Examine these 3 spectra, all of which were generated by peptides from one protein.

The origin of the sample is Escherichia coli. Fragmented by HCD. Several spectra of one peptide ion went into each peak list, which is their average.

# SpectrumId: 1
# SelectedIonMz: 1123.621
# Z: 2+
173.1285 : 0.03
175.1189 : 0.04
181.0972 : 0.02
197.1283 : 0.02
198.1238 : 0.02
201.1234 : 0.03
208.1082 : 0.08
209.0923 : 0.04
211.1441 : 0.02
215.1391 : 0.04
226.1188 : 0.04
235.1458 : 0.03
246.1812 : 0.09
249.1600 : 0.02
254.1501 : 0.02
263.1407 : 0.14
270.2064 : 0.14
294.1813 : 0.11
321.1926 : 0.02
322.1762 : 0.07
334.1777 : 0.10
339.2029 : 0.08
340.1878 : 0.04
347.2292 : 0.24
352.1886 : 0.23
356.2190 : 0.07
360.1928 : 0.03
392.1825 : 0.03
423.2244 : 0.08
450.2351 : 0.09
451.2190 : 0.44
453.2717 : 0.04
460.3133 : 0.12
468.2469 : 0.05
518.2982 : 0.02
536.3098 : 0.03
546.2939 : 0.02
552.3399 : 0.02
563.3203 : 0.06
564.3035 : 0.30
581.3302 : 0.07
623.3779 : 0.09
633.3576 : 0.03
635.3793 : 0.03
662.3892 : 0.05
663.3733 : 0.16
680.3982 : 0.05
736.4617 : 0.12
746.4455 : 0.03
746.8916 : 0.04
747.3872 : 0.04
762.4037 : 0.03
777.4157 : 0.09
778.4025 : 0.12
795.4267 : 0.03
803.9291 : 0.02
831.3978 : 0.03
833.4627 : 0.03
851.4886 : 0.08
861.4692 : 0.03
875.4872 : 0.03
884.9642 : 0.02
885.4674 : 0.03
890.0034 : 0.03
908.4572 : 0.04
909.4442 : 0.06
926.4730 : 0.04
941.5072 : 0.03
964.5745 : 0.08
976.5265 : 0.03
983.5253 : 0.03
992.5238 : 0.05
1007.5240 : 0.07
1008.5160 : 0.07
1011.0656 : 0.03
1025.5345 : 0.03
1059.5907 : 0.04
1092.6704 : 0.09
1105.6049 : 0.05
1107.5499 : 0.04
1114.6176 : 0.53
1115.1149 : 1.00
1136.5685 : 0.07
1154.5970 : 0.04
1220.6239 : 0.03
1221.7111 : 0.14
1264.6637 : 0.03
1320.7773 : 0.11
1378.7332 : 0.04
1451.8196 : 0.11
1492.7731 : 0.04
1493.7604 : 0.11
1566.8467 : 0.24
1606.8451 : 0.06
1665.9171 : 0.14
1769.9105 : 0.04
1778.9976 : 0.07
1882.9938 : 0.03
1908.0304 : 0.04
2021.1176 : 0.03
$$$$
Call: QPLELVDMVEKLDLYITVK
Estimated probability: 99%
Could also be: nothing close
Fragment annotation: 1115.1149: precursor-NH3++, 1114.6176: precursor-H2O++, 451.2190: b4-NH3+, 564.3035: b5-NH3+, 347.2292: y3+, 1566.8467: y13+, 663.3733: b6-NH3+, 1221.7111: y10+, 1665.9171: y14+, 778.4025: b7-NH3+, 460.3133: y4+, 736.4617: y6+, 1451.8196: y12+, 1493.7604: b13-NH3+, 1320.7773: y11+, 623.3779: y5+, 246.1812: y2+, 777.4157: b7-H2O+, 1092.6704: y9+, 450.2351: b4-H2O+, 339.2029: b3+, 208.1082: b2-H2O+, 851.4886: y7+, 964.5745: y8+, 322.1762: b3-NH3+, 1008.5160: b9-NH3+, 1136.5685: b10-H2O+, 1778.9976: y15+, 581.3302: b5+, 356.2190: int(LEL), 1007.5240: b9-H2O+, 563.3203: b5-H2O+, 909.4442: b8-NH3+, 1606.8451: b14-NH3+, 468.2469: b4+, 662.3892: b6-H2O+, 680.3982: b6+, 992.5238: b17-NH3++, 747.3872: b13-NH3++, 926.4730: b8+, 215.1391: int(IT), 908.4572: b8-H2O+, 1492.7731: b13-H2O+, 746.8916: b13-H2O++, 1059.5907: y18++, 340.1878: int(PLE), 453.2717: int(PLEL), 226.1188: b2+, 1908.0304: y16+, 209.0923: b2-NH3+, 1769.9105: b15-NH3+, 1378.7332: b12-NH3+, 833.4627: y14++, 890.0034: y15++, 201.1234: int(TV), 795.4267: b7+, 1025.5345: b9+, 885.4674: b15-H2O++ isotope, 1882.9938: b16-NH3+, 1264.6637: b11-H2O+, 2021.1176: y17+, 1011.0656: y17++, 392.1825: int(DLY), 941.5072: b16-H2O++, 173.1285: int(TV-CO), 211.1441: int(PL), 884.9642: b15-H2O++, 198.1238: a2+, 803.9291: b14-NH3++, 552.3399: int(PLELV), 197.1283: int(IT-H2O), 321.1926: b3-H2O+

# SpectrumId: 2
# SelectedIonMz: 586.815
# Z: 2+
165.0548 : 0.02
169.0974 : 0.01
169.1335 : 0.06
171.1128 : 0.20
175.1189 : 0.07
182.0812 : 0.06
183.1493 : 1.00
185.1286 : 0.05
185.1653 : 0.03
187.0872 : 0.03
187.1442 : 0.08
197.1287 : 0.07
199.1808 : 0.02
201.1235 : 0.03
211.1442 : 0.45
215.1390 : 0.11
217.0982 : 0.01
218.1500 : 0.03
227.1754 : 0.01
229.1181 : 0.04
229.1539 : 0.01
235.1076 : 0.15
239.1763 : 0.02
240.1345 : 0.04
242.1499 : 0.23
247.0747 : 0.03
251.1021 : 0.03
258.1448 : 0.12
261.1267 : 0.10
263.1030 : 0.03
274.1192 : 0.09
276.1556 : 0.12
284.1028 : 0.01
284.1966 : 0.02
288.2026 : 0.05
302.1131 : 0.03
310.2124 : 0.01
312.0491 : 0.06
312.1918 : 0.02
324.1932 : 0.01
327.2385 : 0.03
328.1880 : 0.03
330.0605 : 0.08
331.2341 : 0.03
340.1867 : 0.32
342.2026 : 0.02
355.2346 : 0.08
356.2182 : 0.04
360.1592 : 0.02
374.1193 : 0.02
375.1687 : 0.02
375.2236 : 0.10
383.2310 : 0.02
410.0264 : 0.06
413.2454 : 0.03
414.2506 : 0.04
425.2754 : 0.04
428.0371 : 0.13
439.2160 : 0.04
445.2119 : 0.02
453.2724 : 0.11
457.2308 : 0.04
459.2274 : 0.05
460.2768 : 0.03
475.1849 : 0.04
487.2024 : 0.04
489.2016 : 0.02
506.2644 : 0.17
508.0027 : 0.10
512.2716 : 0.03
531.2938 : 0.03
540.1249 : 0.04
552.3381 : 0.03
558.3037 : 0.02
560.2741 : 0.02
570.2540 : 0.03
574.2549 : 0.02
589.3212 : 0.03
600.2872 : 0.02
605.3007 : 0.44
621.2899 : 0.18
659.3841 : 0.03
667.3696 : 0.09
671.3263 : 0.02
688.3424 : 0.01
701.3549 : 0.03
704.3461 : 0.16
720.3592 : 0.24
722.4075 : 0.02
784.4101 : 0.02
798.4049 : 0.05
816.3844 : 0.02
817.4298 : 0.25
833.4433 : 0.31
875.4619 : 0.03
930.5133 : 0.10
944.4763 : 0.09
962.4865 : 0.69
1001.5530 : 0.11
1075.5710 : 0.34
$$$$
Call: PLELVDMVEK
Estimated probability: 99%
Could also be: nothing close
Fragment annotation: 183.1493: a2+, 962.4865: y8+, 211.1442: b2+, 1075.5710: y9+, 340.1867: b3+, 833.4433: y7+, 720.3592: y6+, 621.2899: y5+, 506.2644: y4+, 258.1448: y2-H2O+, 276.1556: y2+, 453.2724: b4+, 375.2236: y3+, 944.4763: y8-H2O+, 667.3696: b6+, 798.4049: b7+, 459.2274: int(LVDM), 356.2182: int(LEL), 475.1849: int(DMVE), 457.2308: int(ELVD), 425.2754: a4+, 229.1181: int(VE), 552.3381: b5+, 247.0747: int(DM), 328.1880: int(LVD), 201.1235: int(VE-CO), 445.2119: int(VDMV), 360.1592: int(MVE), 312.1918: a3+, 342.2026: int(ELV), 324.1932: int(ELV-H2O)

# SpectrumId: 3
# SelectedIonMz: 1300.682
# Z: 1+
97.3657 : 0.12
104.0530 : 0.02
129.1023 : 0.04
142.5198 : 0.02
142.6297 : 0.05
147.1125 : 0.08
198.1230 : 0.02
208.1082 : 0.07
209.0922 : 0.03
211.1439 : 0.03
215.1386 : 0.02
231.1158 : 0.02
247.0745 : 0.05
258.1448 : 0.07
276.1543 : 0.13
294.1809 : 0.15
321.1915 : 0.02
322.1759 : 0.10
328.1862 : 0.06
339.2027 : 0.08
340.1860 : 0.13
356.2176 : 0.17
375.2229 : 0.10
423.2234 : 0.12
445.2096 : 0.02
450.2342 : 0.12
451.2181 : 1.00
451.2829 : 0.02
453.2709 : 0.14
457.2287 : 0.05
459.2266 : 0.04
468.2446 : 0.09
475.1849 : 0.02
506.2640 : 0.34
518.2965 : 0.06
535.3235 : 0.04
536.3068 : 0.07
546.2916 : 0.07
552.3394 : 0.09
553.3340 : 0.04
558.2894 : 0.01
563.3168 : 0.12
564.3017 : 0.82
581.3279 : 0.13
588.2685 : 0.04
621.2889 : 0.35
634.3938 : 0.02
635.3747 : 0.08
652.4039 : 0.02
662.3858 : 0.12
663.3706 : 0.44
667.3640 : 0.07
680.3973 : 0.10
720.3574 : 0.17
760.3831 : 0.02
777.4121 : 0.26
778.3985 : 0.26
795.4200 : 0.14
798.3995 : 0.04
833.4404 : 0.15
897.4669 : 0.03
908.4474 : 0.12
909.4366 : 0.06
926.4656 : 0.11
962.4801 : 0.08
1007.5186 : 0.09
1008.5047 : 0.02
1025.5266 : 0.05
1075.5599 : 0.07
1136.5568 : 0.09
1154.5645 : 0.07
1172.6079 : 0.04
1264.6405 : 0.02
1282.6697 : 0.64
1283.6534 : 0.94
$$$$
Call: QPLELVDMVEK
Estimated probability: 99%
Could also be: nothing close
Fragment annotation: 1283.6534: precursor-NH3+, 564.3017: b5-NH3+, 1282.6697: precursor-H2O+, 663.3706: b6-NH3+, 621.2889: y5+, 506.2640: y4+, 777.4121: b7-H2O+, 778.3985: b7-NH3+, 720.3574: y6+, 356.2176: int(LEL), 833.4404: y7+, 453.2709: int(PLEL), 795.4200: b7+, 581.3279: b5+, 276.1543: y2+, 340.1860: int(PLE), 662.3858: b6-H2O+, 908.4474: b8-H2O+, 563.3168: b5-H2O+, 926.4656: b8+, 375.2229: y3+, 322.1759: int(PLE-H2O), 680.3973: b6+, 468.2446: b4+, 1007.5186: b9-H2O+, 552.3394: int(PLELV), 1136.5568: b10-H2O+, 339.2027: b3+, 147.1125: y1+, 962.4801: y8+, 258.1448: y2-H2O+, 667.3640: int(PLELVD), 1154.5645: b10+, 1075.5599: y9+, 328.1862: int(LVD), 909.4366: b8-NH3+, 457.2287: int(ELVD), 1025.5266: b9+, 247.0745: int(DM), 459.2266: int(LVDM), 553.3340: a5+, 129.1023: y1-H2O+, 1172.6079: y10+, 211.1439: int(PL), 652.4039: a6+, 445.2096: int(VDMV), 1008.5047: b9-NH3+, 231.1158: int(MV), 198.1230: a2+, 475.1849: int(DMVE), 104.0530: immonium M

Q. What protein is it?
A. Small ribosomal subunit protein uS9 (rpsI, P0A7X3).

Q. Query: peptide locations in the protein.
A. QPLELVDMVEK (50-60), QPLELVDMVEKLDLYITVK (50-68), PLELVDMVEK (51-60).

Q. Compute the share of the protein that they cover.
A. The covered part amounts to 19 of 130 residues (15%).